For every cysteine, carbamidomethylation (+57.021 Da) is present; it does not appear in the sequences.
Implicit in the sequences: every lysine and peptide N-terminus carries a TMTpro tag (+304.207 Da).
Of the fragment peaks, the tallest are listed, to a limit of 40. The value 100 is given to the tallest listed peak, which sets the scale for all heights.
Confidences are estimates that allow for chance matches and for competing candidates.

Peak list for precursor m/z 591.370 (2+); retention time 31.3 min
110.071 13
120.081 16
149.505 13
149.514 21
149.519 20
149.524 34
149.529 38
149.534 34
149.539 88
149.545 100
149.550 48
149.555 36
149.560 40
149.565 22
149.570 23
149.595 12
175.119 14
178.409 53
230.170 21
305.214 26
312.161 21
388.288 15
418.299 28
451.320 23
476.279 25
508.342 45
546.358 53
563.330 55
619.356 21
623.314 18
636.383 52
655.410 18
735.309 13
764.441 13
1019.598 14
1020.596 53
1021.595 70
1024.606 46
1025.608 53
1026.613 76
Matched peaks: {"175.119": "y1", "636.383": "y6", "764.441": "y7", "418.299": "b1", "546.358": "b2", "619.356": "y6-NH3", "305.214": "cleaved tag"}
Match: LQPPPLGR
Assignment confidence: strong
Molecular formula: C48[13C]7H93N13[15N]2O13
Monoisotopic mass: 1180.7253 Da
Matched intensity: 15%
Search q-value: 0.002
Species: Homo sapiens
Measured neutral mass: 1180.725 Da
Order taken from the database: P3-G7

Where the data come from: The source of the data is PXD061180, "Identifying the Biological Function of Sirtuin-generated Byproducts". Sample organism: Homo sapiens. Sample details: strain: HCT116; material: cell lysate; extract: soluble fraction after 48-58 °C heat gradient; multiplexed treatments: water control, O-acetyl-ADP-ribose, ADP-ribose, nicotinamide, NAD, AMP (1 mM each). Proteins were subjected to digestion with trypsin. MS instrument: Orbitrap Fusion Lumos | fragmentation: HCD.